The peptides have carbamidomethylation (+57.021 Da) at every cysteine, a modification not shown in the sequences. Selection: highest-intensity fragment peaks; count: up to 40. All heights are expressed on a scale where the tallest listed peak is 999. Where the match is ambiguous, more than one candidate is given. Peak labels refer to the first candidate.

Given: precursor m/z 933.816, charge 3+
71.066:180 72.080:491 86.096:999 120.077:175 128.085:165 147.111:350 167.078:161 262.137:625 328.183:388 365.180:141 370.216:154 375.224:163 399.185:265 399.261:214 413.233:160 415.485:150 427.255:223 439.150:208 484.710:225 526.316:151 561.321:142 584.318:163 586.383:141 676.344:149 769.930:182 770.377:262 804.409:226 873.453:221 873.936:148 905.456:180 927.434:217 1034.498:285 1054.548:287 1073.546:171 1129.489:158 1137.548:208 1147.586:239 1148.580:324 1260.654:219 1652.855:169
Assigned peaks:
86.096  imm(L/I)
262.137  y2
72.080  imm(V)
328.183  b3
147.111  y1
1148.580  y10 M+1
1054.548  b11
1034.498  y9
399.185  int. PSVD
1147.586  y10
804.409  y7
427.255  b4
873.453  y16++
1260.654  y11
399.261  a4
1137.548  y22++
905.456  y8
1652.855  b17
375.224  y3
526.316  b5
676.344  y6
561.321  y5
First choice: IDVVVSNAAANPSVDSILETQDSVLDK (99%)
Chemical formula: C119H199N31O46; Calculated mass: 2798.4185 Da; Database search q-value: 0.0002; From protein: Dehydrogenase/reductase SDR family member 4 (L484_013612, W9QX41); Location: 90-116; Precursor neutral mass: 2798.426 Da; Order taken from the database: I1-V3, S6-N11, P12-S16, S23-V24

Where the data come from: Species of origin: Morus alba. Morus alba cell suspension cultures were elicited with methyl-beta-cyclodextrin plus methyl jasmonate to study stilbene biosynthesis. Elicited and control cultures were sampled over a time course, and label-free proteomics was run at 24, 48 and 72 hours alongside RNA-seq used to reannotate the genome. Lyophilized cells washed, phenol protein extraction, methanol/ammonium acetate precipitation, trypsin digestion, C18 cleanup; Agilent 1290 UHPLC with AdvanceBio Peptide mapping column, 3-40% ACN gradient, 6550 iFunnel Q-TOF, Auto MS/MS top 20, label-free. Conditions of this sample: material: suspension culture cells; extract: total protein, phenol extraction, tryptic digest. The sample was digested using trypsin. Instrument = 6550 iFunnel Q-TOF LC/MS; fragmentation = CID.